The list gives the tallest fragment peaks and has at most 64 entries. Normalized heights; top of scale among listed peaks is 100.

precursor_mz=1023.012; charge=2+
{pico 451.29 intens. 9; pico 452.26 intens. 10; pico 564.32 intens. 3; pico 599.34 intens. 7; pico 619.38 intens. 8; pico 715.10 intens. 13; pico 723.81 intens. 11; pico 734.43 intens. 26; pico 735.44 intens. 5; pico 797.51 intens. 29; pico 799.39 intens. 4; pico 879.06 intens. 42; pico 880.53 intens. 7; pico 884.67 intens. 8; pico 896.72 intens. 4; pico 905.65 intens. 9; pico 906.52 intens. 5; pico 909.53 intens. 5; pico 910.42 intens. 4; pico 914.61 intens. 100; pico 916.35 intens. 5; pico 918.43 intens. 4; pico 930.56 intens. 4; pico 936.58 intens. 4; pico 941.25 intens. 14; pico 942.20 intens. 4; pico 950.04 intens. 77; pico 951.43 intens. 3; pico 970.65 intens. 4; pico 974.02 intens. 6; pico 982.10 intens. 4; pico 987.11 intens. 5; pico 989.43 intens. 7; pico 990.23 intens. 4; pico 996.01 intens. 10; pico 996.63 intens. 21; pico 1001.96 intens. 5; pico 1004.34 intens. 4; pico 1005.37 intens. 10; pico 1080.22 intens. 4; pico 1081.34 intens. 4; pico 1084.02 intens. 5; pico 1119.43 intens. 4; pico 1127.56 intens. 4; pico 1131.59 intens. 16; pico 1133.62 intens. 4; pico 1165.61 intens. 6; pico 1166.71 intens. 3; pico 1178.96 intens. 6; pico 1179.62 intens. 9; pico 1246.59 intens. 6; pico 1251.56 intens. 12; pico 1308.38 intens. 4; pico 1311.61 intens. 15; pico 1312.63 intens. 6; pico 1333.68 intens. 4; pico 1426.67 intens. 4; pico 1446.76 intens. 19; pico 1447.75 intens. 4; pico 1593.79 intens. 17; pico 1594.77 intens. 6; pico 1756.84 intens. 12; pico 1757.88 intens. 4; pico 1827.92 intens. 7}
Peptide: [TMTpro]-SNLDPSNVDSLFYAAQ (confidence 99%)
Modified residues: a TMTpro tag on the N-terminus
Chemical formula: C84[13C]7H138N20[15N]2O31
Monoisotopic mass: 2044.0074 Da
Matched intensity: 42%
Bonds covered: 10 of 15
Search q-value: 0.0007
Protein: Dolichyl-diphosphooligosaccharide--protein glycosyltransferase subunit 2 (RPN2, P04844)
Location: 77-92
Observed mass: 2044.009 Da
Stretches of unproven order: S1-L3, P5-S6, N7-V8, A15-Q16
Fragment assignments:
{pico 451.29 intens. 9 ?; pico 452.26 intens. 10 y4; pico 564.32 intens. 3 ?; pico 599.34 intens. 7 y5; pico 619.38 intens. 8 b3; pico 715.10 intens. 13 ?; pico 723.81 intens. 11 ?; pico 734.43 intens. 26 b4; pico 735.44 intens. 5 b4 iso1; pico 797.51 intens. 29 ?; pico 799.39 intens. 4 y7; pico 879.06 intens. 42 ?; pico 880.53 intens. 7 ?; pico 884.67 intens. 8 ?; pico 896.72 intens. 4 ?; pico 905.65 intens. 9 ?; pico 906.52 intens. 5 ?; pico 909.53 intens. 5 ?; pico 910.42 intens. 4 ?; pico 914.61 intens. 100 y8; pico 916.35 intens. 5 ?; pico 918.43 intens. 4 b6; pico 930.56 intens. 4 ?; pico 936.58 intens. 4 ?; pico 941.25 intens. 14 ?; pico 942.20 intens. 4 ?; pico 950.04 intens. 77 ?; pico 951.43 intens. 3 ?; pico 970.65 intens. 4 ?; pico 974.02 intens. 6 ?; pico 982.10 intens. 4 ?; pico 987.11 intens. 5 ?; pico 989.43 intens. 7 ?; pico 990.23 intens. 4 ?; pico 996.01 intens. 10 ?; pico 996.63 intens. 21 ?; pico 1001.96 intens. 5 ?; pico 1004.34 intens. 4 ?; pico 1005.37 intens. 10 ?; pico 1080.22 intens. 4 ?; pico 1081.34 intens. 4 ?; pico 1084.02 intens. 5 ?; pico 1119.43 intens. 4 ?; pico 1127.56 intens. 4 y10; pico 1131.59 intens. 16 b8; pico 1133.62 intens. 4 ?; pico 1165.61 intens. 6 ?; pico 1166.71 intens. 3 ?; pico 1178.96 intens. 6 ?; pico 1179.62 intens. 9 ?; pico 1246.59 intens. 6 b9; pico 1251.56 intens. 12 ?; pico 1308.38 intens. 4 ?; pico 1311.61 intens. 15 y12; pico 1312.63 intens. 6 y12 iso1; pico 1333.68 intens. 4 b10; pico 1426.67 intens. 4 y13; pico 1446.76 intens. 19 b11; pico 1447.75 intens. 4 b11 iso1; pico 1593.79 intens. 17 b12; pico 1594.77 intens. 6 b12 iso1; pico 1756.84 intens. 12 b13; pico 1757.88 intens. 4 b13 iso1; pico 1827.92 intens. 7 b14}

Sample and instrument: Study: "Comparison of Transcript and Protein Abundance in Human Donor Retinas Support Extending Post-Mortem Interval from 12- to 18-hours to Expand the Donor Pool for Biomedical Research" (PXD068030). organism=Homo sapiens. Conditions of this sample: material: retina (macular punch inferior to fovea); mixed in multiplex: post-mortem interval 12 h and 18 h, 7 donors; fraction: high pH fraction 23% acetonitrile. Proteins were digested with trypsin. These are CID spectra acquired on Orbitrap Eclipse. Fragment m/z values are accurate only to about 0.5.